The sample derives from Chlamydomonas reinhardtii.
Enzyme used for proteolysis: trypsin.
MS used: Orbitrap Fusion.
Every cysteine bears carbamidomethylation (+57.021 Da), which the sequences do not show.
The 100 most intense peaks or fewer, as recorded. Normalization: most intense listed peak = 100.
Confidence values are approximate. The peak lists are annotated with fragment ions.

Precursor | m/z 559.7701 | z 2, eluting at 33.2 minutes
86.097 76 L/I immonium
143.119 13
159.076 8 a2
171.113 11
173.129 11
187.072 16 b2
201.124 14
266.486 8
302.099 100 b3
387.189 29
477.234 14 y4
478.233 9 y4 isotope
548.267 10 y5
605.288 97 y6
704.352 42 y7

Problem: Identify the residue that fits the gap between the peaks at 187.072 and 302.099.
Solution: A gap of 115.027 fits aspartate (D), residue mass 115.027.

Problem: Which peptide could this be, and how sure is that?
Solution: ADDLVGASQDK
Confidence: very high
Also possible: none found

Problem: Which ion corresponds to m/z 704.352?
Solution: Ion y7 is the peak at m/z 704.352: the last 7 residues (VGASQDK), charge 1+.

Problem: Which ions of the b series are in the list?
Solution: b2 and b3.

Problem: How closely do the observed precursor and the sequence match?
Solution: Computed m/z 559.7698, giving +0.5 ppm error.